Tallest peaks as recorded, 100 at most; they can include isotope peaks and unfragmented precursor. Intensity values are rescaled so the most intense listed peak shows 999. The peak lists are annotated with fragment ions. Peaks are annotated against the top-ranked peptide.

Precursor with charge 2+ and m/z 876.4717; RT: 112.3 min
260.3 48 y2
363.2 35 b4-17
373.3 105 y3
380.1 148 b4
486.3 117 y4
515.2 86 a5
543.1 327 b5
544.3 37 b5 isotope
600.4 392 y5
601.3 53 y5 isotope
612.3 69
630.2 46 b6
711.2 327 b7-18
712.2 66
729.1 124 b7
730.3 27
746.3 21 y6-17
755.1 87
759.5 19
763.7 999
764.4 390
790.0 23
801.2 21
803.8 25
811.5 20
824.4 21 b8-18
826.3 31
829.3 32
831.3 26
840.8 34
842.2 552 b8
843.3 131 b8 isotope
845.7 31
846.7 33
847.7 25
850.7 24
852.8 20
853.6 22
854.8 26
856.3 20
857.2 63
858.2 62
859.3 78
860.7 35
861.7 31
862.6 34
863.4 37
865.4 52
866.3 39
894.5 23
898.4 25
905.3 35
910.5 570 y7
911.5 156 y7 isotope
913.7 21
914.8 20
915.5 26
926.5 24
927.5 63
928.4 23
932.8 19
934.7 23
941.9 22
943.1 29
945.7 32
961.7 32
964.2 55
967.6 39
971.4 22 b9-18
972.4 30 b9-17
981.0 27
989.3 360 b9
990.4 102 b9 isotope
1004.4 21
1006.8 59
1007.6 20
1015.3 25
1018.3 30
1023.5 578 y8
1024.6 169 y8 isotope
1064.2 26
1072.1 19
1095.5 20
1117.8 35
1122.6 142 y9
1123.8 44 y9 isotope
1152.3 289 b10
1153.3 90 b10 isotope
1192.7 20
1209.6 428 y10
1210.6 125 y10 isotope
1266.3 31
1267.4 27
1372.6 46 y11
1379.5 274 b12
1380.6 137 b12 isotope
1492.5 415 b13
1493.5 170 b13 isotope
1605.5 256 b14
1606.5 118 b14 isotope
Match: (pyro)-QNPGYSVLFYNIILK, probability 0.99
Elemental formula: C85H126N18O22
Explained intensity: 68%
Bonds covered: 11 of 14
Neutral mass: 1750.929 Da
Order not fixed by the main ion series: Q1-G4

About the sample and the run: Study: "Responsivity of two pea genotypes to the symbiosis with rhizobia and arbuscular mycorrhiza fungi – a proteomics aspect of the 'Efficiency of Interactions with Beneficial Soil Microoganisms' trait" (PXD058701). The analysed material came from Lathyrus oleraceus. Sample details: strain: k-3358 (low responsive); material: root; treatment: Rhizobium leguminosarum bv. viciae RCAM 1026 + arbuscular mycorrhizal fungi; time: 4 weeks growth; medium: non-sterile soil. The protease here was trypsin. Setup: LTQ Orbitrap, CID. Fragment tolerance: 0.5 m/z.